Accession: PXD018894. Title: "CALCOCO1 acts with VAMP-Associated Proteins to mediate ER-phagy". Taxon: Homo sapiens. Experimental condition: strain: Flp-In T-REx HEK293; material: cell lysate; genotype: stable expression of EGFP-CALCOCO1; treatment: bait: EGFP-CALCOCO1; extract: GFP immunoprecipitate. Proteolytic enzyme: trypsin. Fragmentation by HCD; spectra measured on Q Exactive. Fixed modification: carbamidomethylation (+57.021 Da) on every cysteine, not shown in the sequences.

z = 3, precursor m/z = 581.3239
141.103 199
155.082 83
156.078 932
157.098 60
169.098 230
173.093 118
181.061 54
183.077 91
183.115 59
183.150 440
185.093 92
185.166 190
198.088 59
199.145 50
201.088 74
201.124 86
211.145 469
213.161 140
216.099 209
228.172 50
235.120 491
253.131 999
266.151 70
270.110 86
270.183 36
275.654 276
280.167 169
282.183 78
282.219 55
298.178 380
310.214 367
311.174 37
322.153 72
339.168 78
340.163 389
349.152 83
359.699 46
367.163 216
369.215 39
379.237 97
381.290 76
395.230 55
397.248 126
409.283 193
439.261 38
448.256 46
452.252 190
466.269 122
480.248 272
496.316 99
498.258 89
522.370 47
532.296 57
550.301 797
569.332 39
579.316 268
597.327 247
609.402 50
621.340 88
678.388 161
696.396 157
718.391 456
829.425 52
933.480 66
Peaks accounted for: y(1) +H 156.078; y(2) +P 253.131; y(3) +S 340.163; y(5) +PI 550.301; y(5)^2 275.654; y(6) +A 621.340; y(6)^2 311.174; y(7) +P 718.391; y(7)^2 359.699; y(9) +SQ 933.480; b(2) +EA 201.088; b(5) +SPL 498.258; b(6) +V 597.327; b(7) +V 696.396; y(2)-H2O 235.120; y(3)-H2O 322.153; y(5)-H2O 532.296; y(8)-NH3 829.425; b(2)-H2O 183.077; b(3)-H2O 270.110; b(4)-H2O 367.163; b(5)-H2O 480.248; b(6)-H2O 579.316; b(7)-H2O 678.388; a(2) 173.093; a(6) 569.332; int. PA-CO 141.103; int. SP-CO 157.098; int. PA 169.098; int. IS-H2O 183.115; int. PL-CO 183.150; int. SP 185.093; int. LV-CO 185.166; int. SQ-H2O 198.088; int. VV 199.145; int. IS 201.124; int. PL 211.145; int. LV 213.161; int. SQ 216.099; int. PAP 266.151; int. SPL-H2O 280.167; int. API 282.183; int. SPL 298.178; int. PLV 310.214; int. ASPL 369.215; int. PAPI 379.237; int. PISP 395.230; int. SPLV 397.248; int. PLVV 409.283; int. PAPIS 466.269; int. PLVVI 522.370; int. PLVVIS 609.402
Call: EASPLVVISQPAPISPH [secure, 99%]
PTMs: none; Chemical formula: C79H128N20O24; Calculated mass: 1740.9410 Da; Matched intensity: 92%; From protein: Calcium-binding and coiled-coil domain-containing protein 1 (CALCOCO1, Q9P1Z2); Location: 569-585; Peptide ends: one end was not made by the enzyme; Order not fixed by the main ion series: E1-A2, S3-L5, S9-Q10, P13-I14